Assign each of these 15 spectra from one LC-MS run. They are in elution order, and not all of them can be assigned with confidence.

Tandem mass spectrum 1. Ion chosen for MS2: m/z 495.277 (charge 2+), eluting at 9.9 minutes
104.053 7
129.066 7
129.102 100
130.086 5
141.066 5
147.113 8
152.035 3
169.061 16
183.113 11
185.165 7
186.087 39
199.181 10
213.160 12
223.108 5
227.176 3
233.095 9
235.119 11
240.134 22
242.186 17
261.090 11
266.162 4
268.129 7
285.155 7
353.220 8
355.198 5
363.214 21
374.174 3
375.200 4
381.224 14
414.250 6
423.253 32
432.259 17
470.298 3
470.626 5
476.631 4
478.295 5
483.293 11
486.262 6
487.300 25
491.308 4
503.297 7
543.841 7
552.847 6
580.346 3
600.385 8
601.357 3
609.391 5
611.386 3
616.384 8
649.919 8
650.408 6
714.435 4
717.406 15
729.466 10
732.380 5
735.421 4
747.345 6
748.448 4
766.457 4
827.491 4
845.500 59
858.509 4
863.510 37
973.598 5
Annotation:
147.113 → y1+
375.200 → y3+
503.297 → y4+
616.384 → y5+
729.466 → y6+
858.509 → y7+
261.090 → b2+
374.174 → b3+
129.102 → y1-H2O+
130.086 → y1-NH3+
233.095 → a2+
104.053 → imm M
Peptide matches:
  MEIIKNNK | 90%
Modifications: none; Chemical formula: C42H76N12O13S; Calculated monoisotopic mass: 988.5376 Da

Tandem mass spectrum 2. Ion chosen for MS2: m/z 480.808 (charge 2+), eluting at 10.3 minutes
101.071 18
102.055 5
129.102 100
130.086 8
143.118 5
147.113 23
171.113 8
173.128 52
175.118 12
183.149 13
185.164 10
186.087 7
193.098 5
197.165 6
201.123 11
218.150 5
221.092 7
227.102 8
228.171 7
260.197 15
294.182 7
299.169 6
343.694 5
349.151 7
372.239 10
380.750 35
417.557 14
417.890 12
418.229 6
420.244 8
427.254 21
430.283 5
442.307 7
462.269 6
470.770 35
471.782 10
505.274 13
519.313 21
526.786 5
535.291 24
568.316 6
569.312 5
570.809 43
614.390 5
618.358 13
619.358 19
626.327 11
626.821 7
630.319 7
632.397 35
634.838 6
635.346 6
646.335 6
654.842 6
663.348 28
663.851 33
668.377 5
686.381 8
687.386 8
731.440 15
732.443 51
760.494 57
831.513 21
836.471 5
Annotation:
147.113 → y1+
218.150 → y2+
420.244 → y4+
519.313 → y5+
632.397 → y6+
760.494 → y7+
380.750 → y7++
430.283 → y8++
201.123 → b2+
442.307 → b4+
372.239 → b7++
129.102 → y1-H2O+
130.086 → y1-NH3+
614.390 → y6-H2O+
173.128 → a2+
Peptide matches:
  TVKLVTTAK | 99%
Modifications: none; Chemical formula: C43H81N11O13; Calculated monoisotopic mass: 959.6015 Da

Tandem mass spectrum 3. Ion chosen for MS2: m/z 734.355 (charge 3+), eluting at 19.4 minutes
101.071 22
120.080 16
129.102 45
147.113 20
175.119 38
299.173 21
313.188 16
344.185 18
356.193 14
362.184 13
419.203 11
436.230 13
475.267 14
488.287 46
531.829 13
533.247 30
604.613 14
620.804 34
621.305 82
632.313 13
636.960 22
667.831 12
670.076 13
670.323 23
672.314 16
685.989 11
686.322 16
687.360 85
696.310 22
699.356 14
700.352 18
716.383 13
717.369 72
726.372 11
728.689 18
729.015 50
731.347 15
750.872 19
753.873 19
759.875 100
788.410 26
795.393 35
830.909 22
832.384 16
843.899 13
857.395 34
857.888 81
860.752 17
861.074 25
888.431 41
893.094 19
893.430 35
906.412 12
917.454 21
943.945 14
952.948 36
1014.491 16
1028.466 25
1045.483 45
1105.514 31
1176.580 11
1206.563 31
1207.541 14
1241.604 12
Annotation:
147.113 → y1+
488.287 → y4+
696.310 → b5+
857.395 → b13++
129.102 → y1-H2O+
728.689 → prec-NH3+++
120.080 → imm F
Peptide matches:
  RFNYDMERTKENEPPFK | 60%

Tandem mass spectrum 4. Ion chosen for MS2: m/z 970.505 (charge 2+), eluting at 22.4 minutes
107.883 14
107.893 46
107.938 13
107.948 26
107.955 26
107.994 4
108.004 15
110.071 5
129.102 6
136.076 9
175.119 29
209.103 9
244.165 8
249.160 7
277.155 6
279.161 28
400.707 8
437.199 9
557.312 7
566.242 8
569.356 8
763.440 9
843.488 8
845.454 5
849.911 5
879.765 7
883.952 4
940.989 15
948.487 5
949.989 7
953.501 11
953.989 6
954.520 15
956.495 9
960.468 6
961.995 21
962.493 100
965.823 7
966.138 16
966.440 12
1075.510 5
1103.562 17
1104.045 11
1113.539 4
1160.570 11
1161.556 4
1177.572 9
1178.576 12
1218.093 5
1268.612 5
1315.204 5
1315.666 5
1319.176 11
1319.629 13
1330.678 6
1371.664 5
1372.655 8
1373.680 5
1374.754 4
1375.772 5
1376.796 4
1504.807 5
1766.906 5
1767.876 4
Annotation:
175.119 → y1+
437.199 → y3+
566.242 → y4+
1177.572 → y10+
1371.664 → y12+
569.356 → b4+
763.440 → b6+
1374.754 → b12+
961.995 → prec-NH3++
110.071 → imm H
1178.576 → y10+ iso1
Peptide matches:
  LIWRGHPGKLSEEMMR | 90%
Modifications: none; Chemical formula: C85H138N26O22S2; Calculated monoisotopic mass: 1938.9920 Da

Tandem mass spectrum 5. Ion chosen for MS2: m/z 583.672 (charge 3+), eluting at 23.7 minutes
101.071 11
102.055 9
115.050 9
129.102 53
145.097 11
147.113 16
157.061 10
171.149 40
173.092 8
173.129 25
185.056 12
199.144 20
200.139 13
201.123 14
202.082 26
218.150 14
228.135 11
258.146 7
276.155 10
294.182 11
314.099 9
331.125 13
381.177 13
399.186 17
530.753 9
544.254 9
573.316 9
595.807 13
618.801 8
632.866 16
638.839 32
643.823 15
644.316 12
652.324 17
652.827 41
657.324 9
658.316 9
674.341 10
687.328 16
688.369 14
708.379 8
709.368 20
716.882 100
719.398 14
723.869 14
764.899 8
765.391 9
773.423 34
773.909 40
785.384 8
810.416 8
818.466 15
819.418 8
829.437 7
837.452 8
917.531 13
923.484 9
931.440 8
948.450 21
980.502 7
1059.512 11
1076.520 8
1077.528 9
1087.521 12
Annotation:
147.113 → y1+
276.155 → y2+
917.531 → y8+
632.866 → y11++
818.466 → y14++
719.398 → b6+
129.102 → y1-H2O+
258.146 → y2-H2O+
102.055 → imm E
Peptide matches:
  LGWKPHITLEKGLEK | 90%
Modifications: none; Chemical formula: C82H133N21O21; Calculated monoisotopic mass: 1747.9985 Da
Likely interfering peptide: SNEINLQEFKMHEK, 3+, precursor 582.95. Ions: b2+ 202.082, b3+ 331.125, y4+ 544.254, y6+ 819.418, y8+ 1076.520

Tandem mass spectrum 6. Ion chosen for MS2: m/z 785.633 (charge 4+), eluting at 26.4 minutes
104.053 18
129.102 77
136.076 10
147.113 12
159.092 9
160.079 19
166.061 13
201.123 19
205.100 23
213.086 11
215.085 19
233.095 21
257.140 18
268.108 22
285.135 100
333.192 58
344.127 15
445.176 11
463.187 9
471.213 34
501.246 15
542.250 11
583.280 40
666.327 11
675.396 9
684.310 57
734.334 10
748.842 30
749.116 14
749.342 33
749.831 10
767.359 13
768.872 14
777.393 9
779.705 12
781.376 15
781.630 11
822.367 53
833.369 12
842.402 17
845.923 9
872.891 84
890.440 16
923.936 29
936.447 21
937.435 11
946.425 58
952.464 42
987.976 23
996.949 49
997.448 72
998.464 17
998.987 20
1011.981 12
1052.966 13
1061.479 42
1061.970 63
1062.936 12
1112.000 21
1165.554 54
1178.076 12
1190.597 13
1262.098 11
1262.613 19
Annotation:
147.113 → y1+
333.192 → y2+
1165.554 → y9+
583.280 → y9++
1178.076 → y19++
890.440 → y22+++
952.464 → y23+++
285.135 → b2+
471.213 → b3+
542.250 → b4+
768.872 → b13++
842.402 → b14++
923.936 → b15++
987.976 → b16++
936.447 → b23+++
998.464 → b24+++
129.102 → y1-H2O+
767.359 → b6-H2O+
257.140 → a2+
781.376 → prec-NH3++++
501.246 → WAKD internal
136.076 → imm Y
159.092 → imm W
781.630 → prec-NH3++++ iso1
Peptide matches:
  FHWAKDPQSRPADFYKPDYDVKDWK | 90%
Modifications: none; Chemical formula: C148H203N37O40; Calculated monoisotopic mass: 3138.4988 Da

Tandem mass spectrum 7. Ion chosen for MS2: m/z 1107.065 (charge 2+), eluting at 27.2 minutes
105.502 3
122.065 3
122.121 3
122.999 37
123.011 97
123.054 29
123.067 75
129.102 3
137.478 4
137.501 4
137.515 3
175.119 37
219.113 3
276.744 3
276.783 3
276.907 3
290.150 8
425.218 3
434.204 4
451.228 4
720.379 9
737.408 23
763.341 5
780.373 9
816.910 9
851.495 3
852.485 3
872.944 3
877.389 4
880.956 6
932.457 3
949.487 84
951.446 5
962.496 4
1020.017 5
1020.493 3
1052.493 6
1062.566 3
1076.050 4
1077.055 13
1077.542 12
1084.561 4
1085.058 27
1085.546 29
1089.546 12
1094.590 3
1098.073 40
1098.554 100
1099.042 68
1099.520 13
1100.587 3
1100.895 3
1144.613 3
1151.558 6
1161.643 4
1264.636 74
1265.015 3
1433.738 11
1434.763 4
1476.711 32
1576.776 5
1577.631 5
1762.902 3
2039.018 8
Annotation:
175.119 → y1+
451.228 → y3+
780.373 → y6+
951.446 → y8+
1052.493 → y9+
1151.558 → y10+
1264.636 → y11+
1476.711 → y13+
816.910 → y14++
880.956 → y15++
962.496 → y16++
219.113 → b2+
290.150 → b3+
737.408 → b6+
949.487 → b8+
1062.566 → b9+
1161.643 → b10+
1433.738 → b13+
1762.902 → b16+
2039.018 → b18+
1020.017 → b18++
434.204 → y3-NH3+
763.341 → y6-NH3+
877.389 → y7-NH3+
720.379 → b6-NH3+
932.457 → b8-NH3+
1144.613 → b10-NH3+
872.944 → b16-H2O++
1098.073 → prec-H2O++
1098.554 → prec-NH3++
Peptide matches:
  FAAYKRPDLVTGNPTMFER | 99%
Modifications: none; Chemical formula: C100H153N27O28S; Calculated monoisotopic mass: 2212.1099 Da

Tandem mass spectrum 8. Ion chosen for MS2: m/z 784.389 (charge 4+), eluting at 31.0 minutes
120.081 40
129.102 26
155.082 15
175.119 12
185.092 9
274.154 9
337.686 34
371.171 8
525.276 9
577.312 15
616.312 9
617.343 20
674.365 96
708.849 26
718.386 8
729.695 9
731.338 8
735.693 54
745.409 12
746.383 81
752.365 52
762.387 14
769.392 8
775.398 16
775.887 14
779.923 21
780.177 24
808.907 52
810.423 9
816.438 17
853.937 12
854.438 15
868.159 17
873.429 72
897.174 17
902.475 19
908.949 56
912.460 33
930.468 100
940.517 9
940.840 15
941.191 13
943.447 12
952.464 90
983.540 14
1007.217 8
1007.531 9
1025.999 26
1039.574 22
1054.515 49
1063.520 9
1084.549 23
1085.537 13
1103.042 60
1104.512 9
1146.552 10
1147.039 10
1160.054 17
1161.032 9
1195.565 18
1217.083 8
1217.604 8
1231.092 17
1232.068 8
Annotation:
175.119 → y1+
577.312 → y5+
674.365 → y6+
337.686 → y6++
745.409 → y7+
816.438 → y8+
708.849 → y13++
752.365 → y14++
808.907 → y15++
873.429 → y16++
908.949 → y17++
952.464 → y18++
1025.999 → y19++
1054.515 → y20++
1103.042 → y21++
735.693 → y21+++
1146.552 → y22++
617.343 → b5+
746.383 → b6+
930.468 → b8+
1084.549 → b10+
616.312 → b11++
1160.054 → b21++
1195.565 → b22++
1231.092 → b23++
912.460 → b8-H2O+
718.386 → a6+
902.475 → a8+
155.082 → PG internal
185.092 → PS internal
120.081 → imm F
Peptide matches:
  LRFAEEPSPGFSAELSGREEEAAPSIAMR | 99%
Modifications: none; Chemical formula: C135H212N38O46S; Calculated monoisotopic mass: 3133.5139 Da

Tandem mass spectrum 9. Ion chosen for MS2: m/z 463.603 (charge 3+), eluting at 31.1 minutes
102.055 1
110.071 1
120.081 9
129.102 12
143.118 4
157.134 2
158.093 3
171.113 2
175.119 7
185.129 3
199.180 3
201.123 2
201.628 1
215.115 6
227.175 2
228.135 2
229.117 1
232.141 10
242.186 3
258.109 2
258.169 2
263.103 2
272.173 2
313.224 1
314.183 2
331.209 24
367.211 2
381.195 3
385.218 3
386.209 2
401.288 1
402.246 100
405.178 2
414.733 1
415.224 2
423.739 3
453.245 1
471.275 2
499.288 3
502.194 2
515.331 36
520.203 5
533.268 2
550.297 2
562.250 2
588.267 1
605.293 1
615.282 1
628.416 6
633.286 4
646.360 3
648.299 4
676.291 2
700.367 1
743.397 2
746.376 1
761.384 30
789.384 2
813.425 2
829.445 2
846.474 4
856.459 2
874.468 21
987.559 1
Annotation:
175.119 → y1+
232.141 → y2+
331.209 → y3+
402.246 → y4+
201.628 → y4++
515.331 → y5+
258.169 → y5++
628.416 → y6+
242.186 → b2+
313.224 → b3+
499.288 → b5+
646.360 → b6+
761.384 → b7+
381.195 → b7++
874.468 → b8+
987.559 → b9+
158.093 → y1-NH3+
215.115 → y2-NH3+
314.183 → y3-NH3+
385.218 → y4-NH3+
856.459 → b8-H2O+
846.474 → a8+
143.118 → AV-CO internal
157.134 → IA-CO internal
171.113 → AV internal
185.129 → IA internal
199.180 → LI-CO internal
201.123 → DL-CO internal
227.175 → LI internal
228.135 → AVG internal
229.117 → DL internal
258.109 → AGE internal
263.103 → FD internal
405.178 → AGEF internal
102.055 → imm E
120.081 → imm F
Peptide matches:
  LKAGEFDLIAVGR | 95%
Modifications: none; Chemical formula: C63H105N17O18; Calculated monoisotopic mass: 1387.7823 Da

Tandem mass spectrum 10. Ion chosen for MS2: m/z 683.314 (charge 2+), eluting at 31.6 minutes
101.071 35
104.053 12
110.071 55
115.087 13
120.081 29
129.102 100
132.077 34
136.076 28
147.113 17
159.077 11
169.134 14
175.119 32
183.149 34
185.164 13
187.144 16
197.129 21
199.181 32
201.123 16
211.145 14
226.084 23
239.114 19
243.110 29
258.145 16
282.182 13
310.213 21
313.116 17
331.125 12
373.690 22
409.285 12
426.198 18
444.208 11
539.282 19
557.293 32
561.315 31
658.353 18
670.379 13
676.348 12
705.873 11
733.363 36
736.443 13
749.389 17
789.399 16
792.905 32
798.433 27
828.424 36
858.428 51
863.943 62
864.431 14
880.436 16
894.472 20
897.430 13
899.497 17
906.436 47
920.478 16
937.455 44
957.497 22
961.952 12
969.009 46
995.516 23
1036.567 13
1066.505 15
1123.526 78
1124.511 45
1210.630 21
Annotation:
175.119 → y1+
561.315 → y4+
676.348 → y5+
733.363 → y6+
880.436 → y7+
937.455 → y8+
1066.505 → y9+
1123.526 → y10+
243.110 → b2+
226.084 → b2-NH3+
101.071 → imm Q
120.081 → imm F
Peptide matches:
  NQGEGFGDWSIR | 99%
Modifications: none; Chemical formula: C59H84N18O20; Calculated monoisotopic mass: 1364.6109 Da

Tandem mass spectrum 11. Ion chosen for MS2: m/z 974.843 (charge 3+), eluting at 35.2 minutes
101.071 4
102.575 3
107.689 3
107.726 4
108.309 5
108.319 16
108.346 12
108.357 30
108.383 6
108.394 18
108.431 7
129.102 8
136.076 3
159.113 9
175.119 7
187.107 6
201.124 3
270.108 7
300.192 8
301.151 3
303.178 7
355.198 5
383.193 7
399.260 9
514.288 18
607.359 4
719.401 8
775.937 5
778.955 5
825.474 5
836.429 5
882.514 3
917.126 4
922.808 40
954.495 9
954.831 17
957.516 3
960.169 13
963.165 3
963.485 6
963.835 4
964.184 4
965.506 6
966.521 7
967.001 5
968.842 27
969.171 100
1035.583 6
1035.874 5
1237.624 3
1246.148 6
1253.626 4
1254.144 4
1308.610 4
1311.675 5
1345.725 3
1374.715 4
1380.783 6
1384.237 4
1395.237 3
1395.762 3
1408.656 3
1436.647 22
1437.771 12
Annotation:
175.119 → y1+
303.178 → y2+
607.359 → y10++
778.955 → y13++
1311.675 → y21++
301.151 → b3+
1246.148 → b21++
1374.715 → b23++
1253.626 → y20-NH3++
383.193 → b4-NH3+
1237.624 → b21-NH3++
968.842 → prec-H2O+++
969.171 → prec-NH3+++
101.071 → imm Q
136.076 → imm Y
Peptide matches:
  TAQVPREYYEELTETVRVGLREQR | 90%
Modifications: none; Chemical formula: C126H204N38O42; Calculated monoisotopic mass: 2921.4995 Da

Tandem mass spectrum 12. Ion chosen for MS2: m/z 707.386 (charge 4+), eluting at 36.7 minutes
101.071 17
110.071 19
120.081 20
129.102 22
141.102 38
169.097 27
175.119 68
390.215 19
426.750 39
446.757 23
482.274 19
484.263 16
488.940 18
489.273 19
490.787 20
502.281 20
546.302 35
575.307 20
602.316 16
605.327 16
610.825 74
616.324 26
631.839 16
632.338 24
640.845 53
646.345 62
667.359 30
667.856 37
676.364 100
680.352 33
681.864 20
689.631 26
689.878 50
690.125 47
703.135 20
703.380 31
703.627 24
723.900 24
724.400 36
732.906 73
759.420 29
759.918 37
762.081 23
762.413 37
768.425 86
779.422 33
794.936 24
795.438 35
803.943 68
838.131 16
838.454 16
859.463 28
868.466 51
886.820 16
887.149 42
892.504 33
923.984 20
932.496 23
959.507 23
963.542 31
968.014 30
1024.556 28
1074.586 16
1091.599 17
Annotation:
175.119 → y1+
426.750 → y6++
484.263 → y7++
605.327 → y9++
640.845 → y10++
676.364 → y11++
732.906 → y12++
488.940 → y12+++
768.425 → y13++
803.943 → y14++
868.466 → y15++
932.496 → y16++
968.014 → y17++
1024.556 → y18++
762.081 → y20+++
886.820 → y23+++
169.097 → b2+
680.352 → b6+
779.422 → b7+
390.215 → b7++
892.504 → b8+
446.757 → b8++
963.542 → b9+
482.274 → b9++
1091.599 → b10+
546.302 → b10++
610.825 → b11++
646.345 → b12++
681.864 → b13++
631.839 → y10-H2O++
632.338 → y10-NH3++
667.359 → y11-H2O++
667.856 → y11-NH3++
723.900 → y12-H2O++
759.420 → y13-H2O++
759.918 → y13-NH3++
794.936 → y14-H2O++
795.438 → y14-NH3++
859.463 → y15-H2O++
923.984 → y16-NH3++
959.507 → y17-NH3++
602.316 → b11-NH3++
141.102 → a2+
101.071 → imm Q
110.071 → imm H
120.081 → imm F
489.273 → y12+++ iso1
724.400 → y12-H2O++ iso1
762.413 → y20+++ iso1
887.149 → y23+++ iso1
Peptide matches:
  APFNLHVLAQEAALAALEDREHVRR | 99%
Modifications: none; Chemical formula: C124H200N40O36; Calculated monoisotopic mass: 2825.5049 Da

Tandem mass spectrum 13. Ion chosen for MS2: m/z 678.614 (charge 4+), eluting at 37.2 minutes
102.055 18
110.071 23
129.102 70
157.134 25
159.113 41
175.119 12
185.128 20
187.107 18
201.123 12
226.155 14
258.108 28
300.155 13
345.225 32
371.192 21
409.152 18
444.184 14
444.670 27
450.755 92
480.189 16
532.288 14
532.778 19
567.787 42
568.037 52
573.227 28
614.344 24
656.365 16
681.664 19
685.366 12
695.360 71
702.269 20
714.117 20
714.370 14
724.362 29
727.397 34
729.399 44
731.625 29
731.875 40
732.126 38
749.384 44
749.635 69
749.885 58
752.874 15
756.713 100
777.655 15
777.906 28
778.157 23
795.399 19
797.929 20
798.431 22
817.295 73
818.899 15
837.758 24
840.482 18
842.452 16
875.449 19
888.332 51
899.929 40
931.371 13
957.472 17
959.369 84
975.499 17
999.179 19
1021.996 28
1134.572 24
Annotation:
175.119 → y1+
532.778 → y9++
695.360 → y12++
752.874 → y13++
724.362 → y19+++
842.452 → y22+++
187.107 → b2+
975.499 → b18-NH3++
159.113 → a2+
102.055 → imm E
110.071 → imm H
Peptide matches:
  SVILKHLDGLMDPLDGYVEIDGRR | 90%
Modifications: none; Chemical formula: C119H195N33O37S; Calculated monoisotopic mass: 2710.4112 Da

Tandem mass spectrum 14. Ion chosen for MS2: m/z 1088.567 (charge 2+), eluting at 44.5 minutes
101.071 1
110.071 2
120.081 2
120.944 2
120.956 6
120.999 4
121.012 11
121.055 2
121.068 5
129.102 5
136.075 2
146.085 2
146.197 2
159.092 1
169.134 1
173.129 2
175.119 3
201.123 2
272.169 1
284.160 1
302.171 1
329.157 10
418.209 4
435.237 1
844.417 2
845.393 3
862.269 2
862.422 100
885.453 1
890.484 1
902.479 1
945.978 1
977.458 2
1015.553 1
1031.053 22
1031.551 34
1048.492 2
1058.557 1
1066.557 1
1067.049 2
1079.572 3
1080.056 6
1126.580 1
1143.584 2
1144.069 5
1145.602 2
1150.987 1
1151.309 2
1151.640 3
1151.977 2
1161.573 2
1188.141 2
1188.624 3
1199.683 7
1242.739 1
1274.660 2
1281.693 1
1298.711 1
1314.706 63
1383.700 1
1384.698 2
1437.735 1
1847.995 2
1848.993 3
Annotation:
175.119 → y1+
435.237 → y3+
862.422 → y7+
977.458 → y8+
1048.492 → y9+
1161.573 → y10+
1274.660 → y11+
1437.735 → y12+
1847.995 → y16+
1031.053 → y18++
329.157 → b3+
902.479 → b8+
1015.553 → b9+
1199.683 → b11+
1314.706 → b12+
418.209 → y3-NH3+
844.417 → y7-H2O+
845.393 → y7-NH3+
885.453 → b8-NH3+
1079.572 → prec-H2O++
1080.056 → prec-NH3++
173.129 → VT-CO internal
201.123 → VT internal
136.075 → imm Y
159.092 → imm W
1031.551 → y18++ iso1
1848.993 → y16+ iso1
Peptide matches:
  DGRPVTLYILADPWGSPYR | 99%
Modifications: none; Chemical formula: C101H150N26O28; Calculated monoisotopic mass: 2175.1113 Da

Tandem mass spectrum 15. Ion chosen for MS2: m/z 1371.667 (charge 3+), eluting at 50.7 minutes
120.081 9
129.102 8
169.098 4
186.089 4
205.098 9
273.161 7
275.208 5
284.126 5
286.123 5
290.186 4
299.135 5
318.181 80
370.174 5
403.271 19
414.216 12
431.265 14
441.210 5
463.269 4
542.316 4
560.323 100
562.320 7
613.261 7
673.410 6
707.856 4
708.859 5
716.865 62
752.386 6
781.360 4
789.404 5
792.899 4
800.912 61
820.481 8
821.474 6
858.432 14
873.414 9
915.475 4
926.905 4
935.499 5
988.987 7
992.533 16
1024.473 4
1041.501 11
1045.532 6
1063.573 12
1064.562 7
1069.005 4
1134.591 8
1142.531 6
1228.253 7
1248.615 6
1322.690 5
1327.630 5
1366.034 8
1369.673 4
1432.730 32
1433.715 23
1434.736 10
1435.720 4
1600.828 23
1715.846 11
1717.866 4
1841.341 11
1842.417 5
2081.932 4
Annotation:
275.208 → y2+
463.269 → y4+
560.323 → y5+
673.410 → y6+
820.481 → y7+
935.499 → y8+
992.533 → y9+
1063.573 → y10+
1134.591 → y11+
1432.730 → y14+
716.865 → y14++
752.386 → y15++
1600.828 → y16+
800.912 → y16++
1715.846 → y17+
858.432 → y17++
1045.532 → y20++
205.098 → b2+
318.181 → b3+
431.265 → b4+
129.102 → y1-H2O+
707.856 → y14-H2O++
290.186 → a3+
403.271 → a4+
169.098 → PA internal
186.089 → NA internal
284.126 → DPA internal
286.123 → PGM internal
299.135 → PSN internal
370.174 → APSN internal
414.216 → PGMK internal
441.210 → PSNAA internal
120.081 → imm F
Peptide matches:
  FGIIPCEGYGLTEASPVCSVNFIDPAPSNAAGDFIPGMKK | 90%
Modifications: none; Chemical formula: C185H282N44O56S3; Calculated monoisotopic mass: 4111.9733 Da

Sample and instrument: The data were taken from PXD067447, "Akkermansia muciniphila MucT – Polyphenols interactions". The sample is from Akkermansia muciniphila ATCC BAA-835. Recorded for this sample: strain: MucT (ATCC BAA-835); material: cells; medium: basal medium; treatment: vehicle control; time: 12 h. Digested with trypsin. Instrument and fragmentation method: Orbitrap Exploris 480, HCD.